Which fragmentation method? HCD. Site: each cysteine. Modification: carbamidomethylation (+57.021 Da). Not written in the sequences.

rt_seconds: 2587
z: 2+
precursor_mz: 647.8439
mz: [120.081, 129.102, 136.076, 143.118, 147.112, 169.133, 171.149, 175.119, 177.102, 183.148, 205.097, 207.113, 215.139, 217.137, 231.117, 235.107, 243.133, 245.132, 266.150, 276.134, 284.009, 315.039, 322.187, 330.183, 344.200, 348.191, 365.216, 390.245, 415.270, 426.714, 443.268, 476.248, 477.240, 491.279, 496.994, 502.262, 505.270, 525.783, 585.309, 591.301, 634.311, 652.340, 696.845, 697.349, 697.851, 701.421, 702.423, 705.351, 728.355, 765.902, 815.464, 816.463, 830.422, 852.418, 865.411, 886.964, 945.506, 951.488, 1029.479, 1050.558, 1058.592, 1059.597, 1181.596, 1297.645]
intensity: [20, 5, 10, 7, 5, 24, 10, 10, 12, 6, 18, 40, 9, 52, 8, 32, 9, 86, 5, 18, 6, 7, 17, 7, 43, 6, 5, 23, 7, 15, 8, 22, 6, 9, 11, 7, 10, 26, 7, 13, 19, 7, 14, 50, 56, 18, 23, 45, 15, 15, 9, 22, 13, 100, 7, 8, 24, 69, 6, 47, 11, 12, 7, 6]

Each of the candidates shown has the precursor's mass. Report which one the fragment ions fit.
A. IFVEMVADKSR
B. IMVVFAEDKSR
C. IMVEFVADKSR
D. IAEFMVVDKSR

It's B: IMVVFAEDKSR.

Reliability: 99%
Matched peaks:
- imm F, 120.081
- y(1), 175.119
- a(2), 217.137
- int(MV), 231.117
- b(2), 245.132
- int(MVV), 330.183
- b(3), 344.200
- y(3), 390.245
- a(4), 415.270
- y(7)(2+), 426.714
- b(4), 443.268
- y(8)(2+), 476.248
- y(4), 505.270
- y(9)(2+), 525.783
- y(10)(2+), 591.301
- y(5), 634.311
- y(6), 705.351
- y(7), 852.418
- y(8), 951.488
- y(9), 1050.558
- y(10), 1181.596
Likely also present: SFLENPLTAATK [z=2] - y(1) 147.112, b(2) 235.107, b(3) 348.191, y(5) 491.279, y(7) 701.421, y(8) 815.464